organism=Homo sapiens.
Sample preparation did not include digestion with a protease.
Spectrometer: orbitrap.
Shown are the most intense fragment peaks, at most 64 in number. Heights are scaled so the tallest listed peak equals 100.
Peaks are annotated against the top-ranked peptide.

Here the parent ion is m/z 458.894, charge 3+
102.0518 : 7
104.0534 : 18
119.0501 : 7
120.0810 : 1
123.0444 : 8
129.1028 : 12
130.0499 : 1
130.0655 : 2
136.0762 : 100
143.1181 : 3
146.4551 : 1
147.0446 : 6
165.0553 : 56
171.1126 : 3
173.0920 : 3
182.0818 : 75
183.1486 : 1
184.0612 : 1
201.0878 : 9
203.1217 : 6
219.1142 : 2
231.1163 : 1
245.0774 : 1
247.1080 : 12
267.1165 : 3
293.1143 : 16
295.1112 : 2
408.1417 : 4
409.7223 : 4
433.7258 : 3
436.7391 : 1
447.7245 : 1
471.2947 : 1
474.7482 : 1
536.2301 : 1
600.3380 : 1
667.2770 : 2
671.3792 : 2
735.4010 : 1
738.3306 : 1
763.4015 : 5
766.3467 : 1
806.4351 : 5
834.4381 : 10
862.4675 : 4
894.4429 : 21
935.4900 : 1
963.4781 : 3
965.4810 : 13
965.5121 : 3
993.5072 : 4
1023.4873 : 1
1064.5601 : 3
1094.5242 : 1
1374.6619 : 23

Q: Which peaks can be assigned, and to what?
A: imm. Y = 136.0762, y(1)+ = 182.0818, p+ = 1374.6619, b(7)+ = 894.4429, imm. M = 104.0534, y(2)-H2O+ = 293.1143, int. AE = 201.0878, int. MV-CO = 203.1217, b(6)+ = 763.4015, b(8)+ = 993.5072, int. DEY = 408.1417, int. YM-CO = 267.1165, int. VA = 171.1126, a(8)+ = 965.5121, int. AE-CO = 173.0920, int. VA-CO = 143.1181, int. YM = 295.1112, b(5)+ = 600.3380, b(7)++ = 447.7245, int. DE = 245.0774, int. MV = 231.1163, b(4)+ = 471.2947

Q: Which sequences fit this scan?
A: KVKDEYMVAEY (prob. 99%)

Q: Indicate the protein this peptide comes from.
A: Zinc finger protein 148 (ZNF148, Q9UQR1), residues 354 to 364.

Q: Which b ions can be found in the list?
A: b4, b5, b6, b7 and b8.